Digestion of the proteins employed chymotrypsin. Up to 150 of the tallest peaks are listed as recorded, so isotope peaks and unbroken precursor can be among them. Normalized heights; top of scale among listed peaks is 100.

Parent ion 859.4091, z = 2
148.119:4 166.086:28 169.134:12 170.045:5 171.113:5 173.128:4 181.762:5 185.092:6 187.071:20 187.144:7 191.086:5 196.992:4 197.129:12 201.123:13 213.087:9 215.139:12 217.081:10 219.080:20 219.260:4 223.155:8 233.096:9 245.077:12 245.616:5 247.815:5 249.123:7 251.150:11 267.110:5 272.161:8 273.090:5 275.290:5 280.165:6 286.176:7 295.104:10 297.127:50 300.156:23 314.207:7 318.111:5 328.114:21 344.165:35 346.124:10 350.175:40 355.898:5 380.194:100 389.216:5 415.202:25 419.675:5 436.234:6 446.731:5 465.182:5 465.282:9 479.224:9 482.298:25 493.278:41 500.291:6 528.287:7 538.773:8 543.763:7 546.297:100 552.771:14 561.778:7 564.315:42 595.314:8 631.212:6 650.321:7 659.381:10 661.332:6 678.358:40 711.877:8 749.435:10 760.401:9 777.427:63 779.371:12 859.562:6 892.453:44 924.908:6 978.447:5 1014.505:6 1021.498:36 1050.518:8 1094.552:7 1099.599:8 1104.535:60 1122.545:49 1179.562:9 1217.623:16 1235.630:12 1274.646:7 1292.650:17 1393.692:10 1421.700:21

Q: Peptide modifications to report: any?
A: Modifications to report: none.

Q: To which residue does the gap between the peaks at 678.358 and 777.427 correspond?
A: A gap of 99.069 fits valine (V), residue mass 99.068.

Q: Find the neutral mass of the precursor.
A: 1716.804 Da, which is the difference m/z − 1.00728 multiplied by 2.

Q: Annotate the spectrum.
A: 166.086 y1, 171.113 internal LG, 187.071 internal GE, 215.139 a2, 217.081 internal DE-28, 223.155 internal HI-28, 245.077 internal DE, 251.150 internal HI, 267.110 internal EH, 272.161 internal TLG, 297.127 y2, 300.156 internal LGE, 318.111 internal GEM, 328.114 internal DET-18, 346.124 internal DET, 380.194 b3, 389.216 b7^2, 436.234 internal HIAN, 446.731 b8^2, 465.182 y4-18, 465.282 a4, 493.278 b4, 552.771 b10-18^2, 561.778 b10^2, 564.315 b5, 661.332 b6-17, 678.358 b6, 749.435 a7, 760.401 b7-17, 777.427 b7, 892.453 b8, 1021.498 b9, 1094.552 a10, 1104.535 b10-18, 1122.545 b10, 1217.623 b11-18, 1235.630 b11, 1274.646 b12-18, 1292.650 b12, 1393.692 a13, 1421.700 b13

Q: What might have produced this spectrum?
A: IEHIANVDETLGEMF, 99%

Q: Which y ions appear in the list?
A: y1 and y2.

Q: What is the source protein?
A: Elongation factor G, mitochondrial (gfm-1, Q9XV52), residues 252 to 266.

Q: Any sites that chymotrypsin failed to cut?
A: 1; cleavage was missed after L11.

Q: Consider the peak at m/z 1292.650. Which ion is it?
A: At m/z 1292.650 the ion is b12, which denotes the first 12 residues (IEHIANVDETLG), charge 1+.